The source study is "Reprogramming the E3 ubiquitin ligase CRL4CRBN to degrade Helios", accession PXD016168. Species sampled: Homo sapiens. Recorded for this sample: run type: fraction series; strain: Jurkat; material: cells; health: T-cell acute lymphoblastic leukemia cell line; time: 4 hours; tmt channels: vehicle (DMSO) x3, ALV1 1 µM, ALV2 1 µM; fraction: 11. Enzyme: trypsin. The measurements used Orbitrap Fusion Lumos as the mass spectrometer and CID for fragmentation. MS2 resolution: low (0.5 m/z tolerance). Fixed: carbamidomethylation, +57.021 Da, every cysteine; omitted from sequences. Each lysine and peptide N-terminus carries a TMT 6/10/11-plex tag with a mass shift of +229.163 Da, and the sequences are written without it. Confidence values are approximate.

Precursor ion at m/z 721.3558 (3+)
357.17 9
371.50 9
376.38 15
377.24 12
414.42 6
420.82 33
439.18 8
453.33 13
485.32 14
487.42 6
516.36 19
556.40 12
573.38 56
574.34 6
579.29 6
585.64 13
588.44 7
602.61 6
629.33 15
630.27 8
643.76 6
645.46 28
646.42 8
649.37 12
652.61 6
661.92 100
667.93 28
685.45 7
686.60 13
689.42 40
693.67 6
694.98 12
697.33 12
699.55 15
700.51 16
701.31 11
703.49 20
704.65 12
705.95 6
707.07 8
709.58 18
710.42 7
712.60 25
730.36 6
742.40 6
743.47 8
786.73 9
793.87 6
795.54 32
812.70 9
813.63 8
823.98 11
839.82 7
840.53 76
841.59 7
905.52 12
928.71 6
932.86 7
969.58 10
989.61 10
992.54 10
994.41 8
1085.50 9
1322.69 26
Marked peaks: 516.36 y4 | 573.38 y5 +G | 686.60 y6 +I | 743.47 y7 +G | 840.53 y8 +P | 420.82 y8^2+ | 969.58 y9 +E | 485.32 y9^2+ | 629.33 y12^2+ +SSN | 645.46 b4 | 742.40 b5 +P | 905.52 b6 +Y | 453.33 b6^2+ | 992.54 b7 +S | 1322.69 b10 +SNE | 661.92 b10^2+ | 795.54 b13^2+ +PGI | 823.98 b14^2+ +G | 994.41 b17^2+ +PLM | 556.40 y5-NH3 | 588.44 b9-H2O^2+ | 574.34 y5 iso1 | 646.42 b4 iso1 | 841.59 y8 iso1
Peptide: M(ox)PGNPYSSNEPGIGPLMR - high
Formula: C90[13C]4H149N24[15N]O29S2
Calculated mass: 2161.0499 Da
Intensity explained: 54%
Source protein: E3 ubiquitin-protein ligase UBR4 (UBR4, Q5T4S7)
Taxon: Homo sapiens
Precursor neutral mass: 2161.046 Da
Order not shown by the fragments: M1-N4, S8-N9, P15-M17